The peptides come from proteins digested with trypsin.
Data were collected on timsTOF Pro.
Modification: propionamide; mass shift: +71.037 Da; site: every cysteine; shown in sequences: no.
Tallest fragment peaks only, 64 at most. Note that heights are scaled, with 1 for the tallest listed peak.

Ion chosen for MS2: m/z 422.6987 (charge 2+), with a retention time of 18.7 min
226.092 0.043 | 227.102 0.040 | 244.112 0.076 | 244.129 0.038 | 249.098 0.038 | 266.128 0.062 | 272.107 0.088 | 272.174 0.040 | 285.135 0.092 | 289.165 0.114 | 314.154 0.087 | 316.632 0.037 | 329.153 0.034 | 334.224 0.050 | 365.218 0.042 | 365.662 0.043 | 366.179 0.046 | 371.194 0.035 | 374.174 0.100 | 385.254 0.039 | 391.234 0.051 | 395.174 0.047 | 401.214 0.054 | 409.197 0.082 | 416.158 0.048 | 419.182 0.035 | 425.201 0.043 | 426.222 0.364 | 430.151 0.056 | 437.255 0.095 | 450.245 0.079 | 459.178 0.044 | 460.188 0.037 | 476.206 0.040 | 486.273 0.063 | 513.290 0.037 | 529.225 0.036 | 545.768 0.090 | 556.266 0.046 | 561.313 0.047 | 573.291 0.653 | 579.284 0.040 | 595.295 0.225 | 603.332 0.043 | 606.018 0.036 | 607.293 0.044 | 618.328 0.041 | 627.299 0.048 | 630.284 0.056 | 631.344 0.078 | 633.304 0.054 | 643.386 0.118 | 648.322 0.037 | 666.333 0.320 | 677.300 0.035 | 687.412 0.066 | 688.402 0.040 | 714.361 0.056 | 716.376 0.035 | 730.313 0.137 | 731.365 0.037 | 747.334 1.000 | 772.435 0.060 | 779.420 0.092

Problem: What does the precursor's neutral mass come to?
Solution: 843.383 Da; that is (m/z − 1.00728) times 2.

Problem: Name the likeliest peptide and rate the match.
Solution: PCFHGGR
Estimated confidence: very likely

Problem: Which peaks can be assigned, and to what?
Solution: 289.165 y3, 426.222 y4, 573.291 y5, 747.334 y6, 374.174 y6 2+, 272.107 b2, 419.182 b3, 409.197 y4-NH3, 556.266 y5-NH3, 730.313 y6-NH3, 365.662 y6-NH3 2+, 244.112 a2, 285.135 FH internal

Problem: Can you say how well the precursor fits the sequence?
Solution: Error in ppm: +2.2 (calculated m/z 422.6978).

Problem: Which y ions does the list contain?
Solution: y3, y4, y5 and y6.

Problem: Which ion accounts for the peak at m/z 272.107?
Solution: m/z: 272.107 | Ion: b2 | Description: the first 2 residues (PC), charge 1+

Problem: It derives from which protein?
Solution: Contactin-associated protein 1 (CNTNAP1, P78357), residues 967 to 973.